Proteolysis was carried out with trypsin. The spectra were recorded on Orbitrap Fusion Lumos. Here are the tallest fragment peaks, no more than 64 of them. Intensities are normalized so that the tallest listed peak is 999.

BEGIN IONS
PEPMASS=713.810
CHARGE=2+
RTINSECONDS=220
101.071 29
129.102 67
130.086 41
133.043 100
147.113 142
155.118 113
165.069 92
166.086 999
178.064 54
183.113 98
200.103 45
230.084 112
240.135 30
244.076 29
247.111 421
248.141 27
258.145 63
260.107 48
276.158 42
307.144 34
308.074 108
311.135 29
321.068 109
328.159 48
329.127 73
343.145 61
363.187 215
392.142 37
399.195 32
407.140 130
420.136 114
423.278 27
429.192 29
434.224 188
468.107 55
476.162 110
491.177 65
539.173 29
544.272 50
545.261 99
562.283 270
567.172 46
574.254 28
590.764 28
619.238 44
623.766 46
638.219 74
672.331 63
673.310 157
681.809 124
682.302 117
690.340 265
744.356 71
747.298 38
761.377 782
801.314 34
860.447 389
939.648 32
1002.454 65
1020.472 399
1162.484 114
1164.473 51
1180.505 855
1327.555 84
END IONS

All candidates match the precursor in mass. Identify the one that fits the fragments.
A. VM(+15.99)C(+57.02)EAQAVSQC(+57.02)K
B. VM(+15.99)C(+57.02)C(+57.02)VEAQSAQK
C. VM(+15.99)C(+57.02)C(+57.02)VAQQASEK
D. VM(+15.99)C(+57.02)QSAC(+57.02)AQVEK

C, sequence VM(+15.99)C(+57.02)C(+57.02)VAQQASEK. Matching the b and y ions to the spectrum gives 8 for A, 10 for B, 13 for C and 8 for D.

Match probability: 99%
Fragment matches:
1180.51: y(10)
761.38: y(7)
247.11: b(2)
1020.47: y(9)
860.45: y(8)
562.28: y(5)
690.34: y(6)
363.19: y(3)
434.22: y(4)
673.31: y(6)-NH3
147.11: y(1)
407.14: b(3)
681.81: precursor-CH4SO(2+)
420.14: internal C(+57.02)C(+57.02)V
321.07: internal C(+57.02)C(+57.02)
308.07: internal M(+15.99)C(+57.02)
133.04: imm(C(cam))
545.26: y(5)-NH3
183.11: b(2)-CH4SO
744.36: y(7)-NH3
129.10: y(1)-H2O
491.18: internal C(+57.02)C(+57.02)VA
672.33: y(6)-H2O
258.15: y(2)-H2O
343.15: b(3)-CH4SO
544.27: y(5)-H2O
328.16: internal AQQ
260.11: internal C(+57.02)V
567.17: b(4)
200.10: internal AQ
276.16: y(2)
130.09: y(1)-NH3
399.20: internal AQQA
539.17: a(4)
101.07: imm(Q)